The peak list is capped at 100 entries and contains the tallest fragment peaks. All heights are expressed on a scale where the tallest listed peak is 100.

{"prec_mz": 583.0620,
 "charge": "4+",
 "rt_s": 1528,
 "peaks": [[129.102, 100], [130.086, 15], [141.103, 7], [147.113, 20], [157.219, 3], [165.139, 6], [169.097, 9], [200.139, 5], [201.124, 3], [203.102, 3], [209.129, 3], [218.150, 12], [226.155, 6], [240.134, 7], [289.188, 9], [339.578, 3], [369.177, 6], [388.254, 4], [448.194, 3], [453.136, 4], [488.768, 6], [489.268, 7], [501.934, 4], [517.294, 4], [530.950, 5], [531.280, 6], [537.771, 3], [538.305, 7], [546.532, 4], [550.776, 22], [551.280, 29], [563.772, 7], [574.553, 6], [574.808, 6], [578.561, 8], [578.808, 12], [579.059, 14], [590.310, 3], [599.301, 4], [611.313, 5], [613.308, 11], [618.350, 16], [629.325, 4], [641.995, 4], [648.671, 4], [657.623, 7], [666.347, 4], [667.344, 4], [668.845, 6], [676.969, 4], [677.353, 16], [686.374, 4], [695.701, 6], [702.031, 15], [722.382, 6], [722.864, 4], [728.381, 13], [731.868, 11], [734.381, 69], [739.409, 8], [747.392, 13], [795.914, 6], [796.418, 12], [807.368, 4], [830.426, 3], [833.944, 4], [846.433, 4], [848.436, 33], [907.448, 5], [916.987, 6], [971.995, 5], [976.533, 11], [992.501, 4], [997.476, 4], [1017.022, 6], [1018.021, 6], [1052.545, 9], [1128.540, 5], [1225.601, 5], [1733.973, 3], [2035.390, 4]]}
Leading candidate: KPAAENKKEEEVKTETEVAAK
ID confidence: very strong
Calculated monoisotopic mass: 2328.2173 Da | Error: +0.7 ppm | Backbone bonds with an ion: 18 of 20 | Neutral mass: 2328.219 Da | Order not fixed by the main ion series: A4-E5
Annotation: 129.102 (y1-H2O), 130.086 (y1-NH3), 141.103 (int PA-CO), 147.113 (y1), 169.097 (int PA), 200.139 (y2-H2O), 201.124 (y2-NH3), 209.129 (b2-NH3), 218.150 (y2), 226.155 (b2), 240.134 (b5-H2O++), 289.188 (y3), 369.177 (int PAAE), 388.254 (y4), 488.768 (y9++), 489.268 (y9++ isotope), 517.294 (y5), 530.950 (y14+++), 531.280 (y14+++ isotope), 538.305 (y10++), 578.561 (prec-H2O++++), 578.808 (prec-NH3++++), 579.059 (prec-NH3++++ isotope), 611.313 (b6), 618.350 (y6), 667.344 (y12++), 668.845 (b12-NH3++), 677.353 (b12++), 702.031 (y19+++), 722.382 (b7-NH3), 722.864 (y13-H2O++), 728.381 (b20+++), 731.868 (y13++), 734.381 (y20+++), 739.409 (b7), 747.392 (y7), 795.914 (y14++), 796.418 (y14++ isotope), 830.426 (y8-H2O), 848.436 (y8), 916.987 (y16++), 976.533 (y9), 1017.022 (y18++), 1052.545 (y19++)

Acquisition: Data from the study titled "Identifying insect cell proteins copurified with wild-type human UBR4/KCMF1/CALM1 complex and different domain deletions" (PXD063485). Sample origin: Trichoplusia ni. Recorded for this sample: strain: High Five cells; material: purified recombinant human UBR4/KCMF1/CALM1 complex with copurified insect proteins; extract: HisTrap affinity and size-exclusion purification. Proteins were cut into peptides with trypsin. Tandem mass spectra were obtained on Orbitrap Exploris 480 by means of HCD fragmentation.